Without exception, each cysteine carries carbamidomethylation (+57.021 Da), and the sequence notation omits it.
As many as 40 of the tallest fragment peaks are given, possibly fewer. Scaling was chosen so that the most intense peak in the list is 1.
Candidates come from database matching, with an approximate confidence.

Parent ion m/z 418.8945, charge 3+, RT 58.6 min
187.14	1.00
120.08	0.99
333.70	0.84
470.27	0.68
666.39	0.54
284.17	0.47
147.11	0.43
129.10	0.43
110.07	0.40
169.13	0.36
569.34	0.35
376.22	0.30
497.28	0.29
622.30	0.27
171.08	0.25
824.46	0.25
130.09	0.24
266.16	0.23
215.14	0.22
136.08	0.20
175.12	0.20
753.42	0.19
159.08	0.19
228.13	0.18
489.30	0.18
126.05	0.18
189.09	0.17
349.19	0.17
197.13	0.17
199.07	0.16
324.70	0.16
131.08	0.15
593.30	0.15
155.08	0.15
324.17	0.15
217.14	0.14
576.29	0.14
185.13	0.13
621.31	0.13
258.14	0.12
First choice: ESTIASPVSVHK [high]
Chemical formula: C54H91N15O19
Theoretical neutral mass: 1253.6616 Da
Bond coverage: 7 of 11
Protein match: RNA-binding protein 28 (Rbm28, Q8CGC6)
Protein positions: 247-258
Species: Mus musculus
Matched peaks: imm H (110.07), y1-18 (129.10), y1-17 (130.09), int. AS-28 (131.08), y1 (147.11), int. AS (159.08), int. PV-28 (169.13), int. IA (185.13), int. TI-28 (187.14), a2 (189.09), int. PV (197.13), b2-18 (199.07), int. TI (215.14), y2-18 (266.16), y2 (284.17), int. SVH (324.17), y6-18^2+ (324.70), y6^2+ (333.70), y4 (470.27), y5 (569.34), y6 (666.39), y7 (753.42), y8 (824.46)

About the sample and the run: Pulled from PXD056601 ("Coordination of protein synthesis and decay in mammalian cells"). The sample comes from Mus musculus. Digest: trypsin. Setup: Orbitrap Exploris 480, HCD.